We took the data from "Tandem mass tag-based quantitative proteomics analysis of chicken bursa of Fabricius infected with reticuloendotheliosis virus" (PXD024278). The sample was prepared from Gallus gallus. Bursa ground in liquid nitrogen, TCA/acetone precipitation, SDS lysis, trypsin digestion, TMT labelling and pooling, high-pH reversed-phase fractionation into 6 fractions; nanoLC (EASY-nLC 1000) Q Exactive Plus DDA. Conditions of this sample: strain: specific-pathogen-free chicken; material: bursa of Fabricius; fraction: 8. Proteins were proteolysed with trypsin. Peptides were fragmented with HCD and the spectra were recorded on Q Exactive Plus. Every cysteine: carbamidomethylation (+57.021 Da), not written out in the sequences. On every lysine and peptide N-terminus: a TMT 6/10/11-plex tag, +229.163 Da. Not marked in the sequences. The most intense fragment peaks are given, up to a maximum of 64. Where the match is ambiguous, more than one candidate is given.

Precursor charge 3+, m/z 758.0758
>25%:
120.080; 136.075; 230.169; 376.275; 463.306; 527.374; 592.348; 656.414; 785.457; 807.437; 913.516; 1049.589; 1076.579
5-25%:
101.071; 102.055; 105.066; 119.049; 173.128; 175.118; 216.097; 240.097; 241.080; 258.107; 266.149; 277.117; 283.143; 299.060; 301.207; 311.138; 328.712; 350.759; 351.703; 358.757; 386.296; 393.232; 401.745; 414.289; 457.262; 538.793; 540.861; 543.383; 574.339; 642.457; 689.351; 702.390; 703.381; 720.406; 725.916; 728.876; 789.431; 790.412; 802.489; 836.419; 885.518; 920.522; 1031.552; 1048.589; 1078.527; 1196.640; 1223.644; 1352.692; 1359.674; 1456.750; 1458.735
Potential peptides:
1. ALLEEQYFELSQESK [99%]
Modifications: only the fixed ones
Calculated monoisotopic mass: 2271.2040 Da
Precursor mass error: +0.7 ppm
Precursor neutral mass: 2271.206 Da
Annotation: [(101.07, "imm Q"), (102.06, "imm E"), (120.08, "imm F"), (136.08, "imm Y"), (216.10, "internal-SQ"), (230.17, "cleaved tag"), (240.10, "internal-EQ-H2O"), (258.11, "internal-EQ"), (277.12, "internal-FE"), (283.14, "internal-YF-CO"), (301.21, "b(1)"), (311.14, "internal-YF"), (351.70, "y(4)-H2O++"), (376.28, "y(1)"), (386.30, "a(2)"), (414.29, "b(2)"), (463.31, "y(2)"), (527.37, "b(3)"), (574.34, "y(3)-H2O"), (592.35, "y(3)"), (656.41, "b(4)"), (702.39, "y(4)-H2O"), (703.38, "y(4)-NH3"), (720.41, "y(4)"), (785.46, "b(5)"), (789.43, "y(5)-H2O"), (790.41, "y(5)-NH3"), (807.44, "y(5)"), (885.52, "a(6)"), (913.52, "b(6)"), (920.52, "y(6)"), (1031.55, "y(7)-H2O"), (1048.59, "a(7)"), (1076.58, "b(7)"), (1196.64, "y(8)"), (1223.64, "b(8)"), (1352.69, "b(9)")]